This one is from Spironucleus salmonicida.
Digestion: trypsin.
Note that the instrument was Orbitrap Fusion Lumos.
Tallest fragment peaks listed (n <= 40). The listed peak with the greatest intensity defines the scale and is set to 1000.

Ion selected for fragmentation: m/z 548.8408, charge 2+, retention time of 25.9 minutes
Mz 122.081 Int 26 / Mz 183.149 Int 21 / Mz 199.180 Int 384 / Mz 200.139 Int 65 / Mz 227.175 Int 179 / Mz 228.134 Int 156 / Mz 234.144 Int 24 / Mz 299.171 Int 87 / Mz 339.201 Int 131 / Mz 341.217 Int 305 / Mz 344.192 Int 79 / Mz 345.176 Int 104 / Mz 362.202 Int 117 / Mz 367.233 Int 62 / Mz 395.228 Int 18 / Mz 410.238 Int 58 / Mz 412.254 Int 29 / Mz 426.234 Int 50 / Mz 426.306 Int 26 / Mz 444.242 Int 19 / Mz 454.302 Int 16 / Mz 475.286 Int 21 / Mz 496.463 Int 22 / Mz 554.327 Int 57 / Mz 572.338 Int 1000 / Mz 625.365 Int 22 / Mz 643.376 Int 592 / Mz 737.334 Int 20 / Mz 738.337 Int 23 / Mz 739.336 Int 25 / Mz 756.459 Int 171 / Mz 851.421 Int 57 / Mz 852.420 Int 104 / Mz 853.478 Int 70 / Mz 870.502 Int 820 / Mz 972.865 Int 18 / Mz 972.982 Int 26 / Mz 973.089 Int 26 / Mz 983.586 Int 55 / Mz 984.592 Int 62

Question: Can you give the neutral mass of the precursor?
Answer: 1095.667 Da. Working: subtract the proton mass 1.00728 from the m/z, then multiply by 2.

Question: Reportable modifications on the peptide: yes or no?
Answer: No, there is none to report.

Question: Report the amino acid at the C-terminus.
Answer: It is lysine (K).

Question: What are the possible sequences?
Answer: IINLAPIQSK, 99%

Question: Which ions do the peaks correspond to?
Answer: y_5 at 572.338 | y_8 at 870.502 | y_6 at 643.376 | a_2 at 199.180 | b_3 at 341.217 | b_2 at 227.175 | y_7 at 756.459 | internal IN at 228.134 | internal PIQ at 339.201 | y_3 at 362.202 | y_3-NH3 at 345.176 | internal NLA at 299.171 | y_3-H2O at 344.192 | y_8-NH3 at 853.478 | internal IN-CO at 200.139 | y_9 iso1 at 984.592 | internal APIQ at 410.238 | y_5-H2O at 554.327 | y_9 at 983.586 | internal PIQS at 426.234 | internal INLA at 412.254 | a_4 at 426.306 | y_2 at 234.144 | y_6-H2O at 625.365 | y_4 at 475.286 | b_4 at 454.302

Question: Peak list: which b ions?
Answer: b2, b3 and b4.

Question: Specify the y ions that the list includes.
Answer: y2, y3, y4, y5, y6, y7, y8 and y9.